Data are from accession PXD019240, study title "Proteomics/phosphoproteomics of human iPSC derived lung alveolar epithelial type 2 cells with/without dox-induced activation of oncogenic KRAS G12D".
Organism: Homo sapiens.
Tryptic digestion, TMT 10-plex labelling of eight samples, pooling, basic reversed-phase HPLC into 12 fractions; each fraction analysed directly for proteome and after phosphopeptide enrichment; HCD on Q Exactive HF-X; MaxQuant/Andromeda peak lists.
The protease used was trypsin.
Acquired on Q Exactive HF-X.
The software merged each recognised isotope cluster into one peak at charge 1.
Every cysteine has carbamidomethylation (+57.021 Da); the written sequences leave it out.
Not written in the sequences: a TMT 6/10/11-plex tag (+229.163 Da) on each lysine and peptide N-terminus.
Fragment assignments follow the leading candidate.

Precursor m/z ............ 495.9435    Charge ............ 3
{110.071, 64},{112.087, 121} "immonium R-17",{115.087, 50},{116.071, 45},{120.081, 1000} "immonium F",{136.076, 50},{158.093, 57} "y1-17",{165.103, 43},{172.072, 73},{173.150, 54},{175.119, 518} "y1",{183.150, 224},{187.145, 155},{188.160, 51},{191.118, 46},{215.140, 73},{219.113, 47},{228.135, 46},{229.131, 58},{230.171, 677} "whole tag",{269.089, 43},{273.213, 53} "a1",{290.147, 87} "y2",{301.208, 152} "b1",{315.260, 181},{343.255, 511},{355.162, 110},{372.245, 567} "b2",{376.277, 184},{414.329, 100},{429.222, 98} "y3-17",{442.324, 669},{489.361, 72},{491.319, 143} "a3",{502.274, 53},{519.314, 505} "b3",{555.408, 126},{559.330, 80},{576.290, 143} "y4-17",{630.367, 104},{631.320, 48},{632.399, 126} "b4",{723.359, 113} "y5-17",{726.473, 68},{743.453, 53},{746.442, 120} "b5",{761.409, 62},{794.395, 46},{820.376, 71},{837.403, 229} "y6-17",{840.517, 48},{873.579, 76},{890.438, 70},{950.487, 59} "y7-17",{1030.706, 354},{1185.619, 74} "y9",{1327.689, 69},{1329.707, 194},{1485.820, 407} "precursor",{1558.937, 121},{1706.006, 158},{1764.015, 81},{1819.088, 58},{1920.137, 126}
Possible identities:
1. AAFLNFFRDR: 0.99
Elemental formula: C67[13C]4H105N18[15N]O16 | Cleavages seen: 7 of 9 | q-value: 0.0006 | From protein: Alanine--tRNA ligase, mitochondrial (AARS2, Q5JTZ9) | Stretches of unproven order: F6-R8